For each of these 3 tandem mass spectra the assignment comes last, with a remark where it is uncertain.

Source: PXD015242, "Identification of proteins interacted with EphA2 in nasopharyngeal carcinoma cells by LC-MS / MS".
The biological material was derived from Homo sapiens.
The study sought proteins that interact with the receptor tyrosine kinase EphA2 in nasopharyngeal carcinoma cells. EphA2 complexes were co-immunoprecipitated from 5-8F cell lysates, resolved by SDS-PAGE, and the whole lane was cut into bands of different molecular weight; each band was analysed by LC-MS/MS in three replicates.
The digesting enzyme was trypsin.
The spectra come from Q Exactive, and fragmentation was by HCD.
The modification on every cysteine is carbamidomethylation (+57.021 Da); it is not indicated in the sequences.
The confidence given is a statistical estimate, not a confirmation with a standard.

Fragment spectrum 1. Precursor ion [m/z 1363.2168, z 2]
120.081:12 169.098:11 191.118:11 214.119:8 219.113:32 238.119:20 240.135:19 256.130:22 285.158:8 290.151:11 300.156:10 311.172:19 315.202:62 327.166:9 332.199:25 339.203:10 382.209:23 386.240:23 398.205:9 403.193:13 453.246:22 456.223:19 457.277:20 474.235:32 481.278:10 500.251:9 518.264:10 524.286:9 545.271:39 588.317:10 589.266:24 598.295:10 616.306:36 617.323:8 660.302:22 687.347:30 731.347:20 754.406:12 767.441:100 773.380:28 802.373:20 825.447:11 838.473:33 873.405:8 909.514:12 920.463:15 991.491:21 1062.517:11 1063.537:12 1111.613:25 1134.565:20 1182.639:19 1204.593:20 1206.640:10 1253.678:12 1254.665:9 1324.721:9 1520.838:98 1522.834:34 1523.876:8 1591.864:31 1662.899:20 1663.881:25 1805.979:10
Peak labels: 120.081: F immonium | 214.119: AAA internal | 238.119: PSA-H2O internal | 240.135: AAP internal | 256.130: PSA internal | 285.158: AAAA internal | 300.156: LAD internal | 311.172: AAAP internal | 315.202: y3+ | 332.199: b3+ | 339.203: AAPV internal | 382.209: PAAAA internal | 386.240: y4+ | 453.246: PAAAAA internal | 457.277: y5+ | 767.441: y9+ | 838.473: y10+ | 909.514: y11+ | 1111.613: y13+
Hits:
  FLADPSAFVAAAPVAADTTAAPAAAAAPAK, 85%

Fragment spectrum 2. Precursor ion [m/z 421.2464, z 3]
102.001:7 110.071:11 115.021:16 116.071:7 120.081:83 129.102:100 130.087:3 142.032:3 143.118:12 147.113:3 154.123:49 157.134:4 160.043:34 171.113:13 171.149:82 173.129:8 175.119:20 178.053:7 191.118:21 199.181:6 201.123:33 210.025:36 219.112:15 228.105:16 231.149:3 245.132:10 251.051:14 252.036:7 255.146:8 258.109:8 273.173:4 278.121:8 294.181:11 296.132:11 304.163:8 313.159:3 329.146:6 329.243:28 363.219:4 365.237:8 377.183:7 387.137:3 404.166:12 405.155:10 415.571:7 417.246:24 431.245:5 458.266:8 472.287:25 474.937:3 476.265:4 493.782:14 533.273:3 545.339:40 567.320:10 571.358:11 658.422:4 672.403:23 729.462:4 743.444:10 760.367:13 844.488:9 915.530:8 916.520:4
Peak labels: none made
Hits: no peptide assigned

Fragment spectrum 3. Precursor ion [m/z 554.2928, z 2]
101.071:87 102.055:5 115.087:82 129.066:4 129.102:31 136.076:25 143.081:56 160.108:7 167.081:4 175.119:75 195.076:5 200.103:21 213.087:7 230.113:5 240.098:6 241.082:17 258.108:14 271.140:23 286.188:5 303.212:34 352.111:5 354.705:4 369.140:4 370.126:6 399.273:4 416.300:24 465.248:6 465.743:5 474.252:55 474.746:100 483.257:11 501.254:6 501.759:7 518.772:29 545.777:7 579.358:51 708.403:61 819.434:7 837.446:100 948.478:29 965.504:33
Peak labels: none made
Hits: unknown